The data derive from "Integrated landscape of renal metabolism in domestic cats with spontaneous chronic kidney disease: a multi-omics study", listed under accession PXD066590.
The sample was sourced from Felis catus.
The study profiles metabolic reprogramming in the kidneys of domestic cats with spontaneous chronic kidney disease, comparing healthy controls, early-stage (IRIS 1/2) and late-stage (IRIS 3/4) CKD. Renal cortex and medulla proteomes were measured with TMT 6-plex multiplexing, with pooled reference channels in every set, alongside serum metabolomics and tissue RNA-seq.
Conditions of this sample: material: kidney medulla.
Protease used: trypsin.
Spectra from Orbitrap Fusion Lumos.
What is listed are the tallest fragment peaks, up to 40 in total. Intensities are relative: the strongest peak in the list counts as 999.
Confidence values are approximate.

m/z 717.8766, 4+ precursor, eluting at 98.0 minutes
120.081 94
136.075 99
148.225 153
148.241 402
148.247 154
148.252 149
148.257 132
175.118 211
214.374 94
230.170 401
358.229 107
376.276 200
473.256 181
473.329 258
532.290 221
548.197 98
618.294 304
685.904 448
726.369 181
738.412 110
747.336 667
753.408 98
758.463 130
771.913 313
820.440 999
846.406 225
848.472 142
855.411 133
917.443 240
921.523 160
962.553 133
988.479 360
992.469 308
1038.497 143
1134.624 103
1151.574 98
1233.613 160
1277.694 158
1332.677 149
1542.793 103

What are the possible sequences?
[TMT6plex]-GTDN[Deamidated]EVAALQPPLVQLHEGHPYPR (0.95)

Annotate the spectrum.
820.440 [y14++], 747.336 [b5], 230.170 [intact tag], 988.479 [b8], 771.913 [y13++], 992.469 [y8], 618.294 [b4], 917.443 [b7], 846.406 [b6], 532.290 [y4], 175.118 [y1], 726.369 [y6], 1233.613 [y10], 1332.677 [y11], 855.411 [y7], 136.075 [imm. Y]

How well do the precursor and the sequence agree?
+0.1 ppm, based on a calculated m/z of 717.8765.

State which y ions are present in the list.
y1, y4, y6, y7, y8, y10, y11, y13 and y14.

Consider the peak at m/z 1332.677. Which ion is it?
The identity of the m/z 1332.677 peak is y11: the last 11 residues (VQLHEGHPYPR), charge 1+.

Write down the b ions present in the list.
b4, b5, b6, b7 and b8.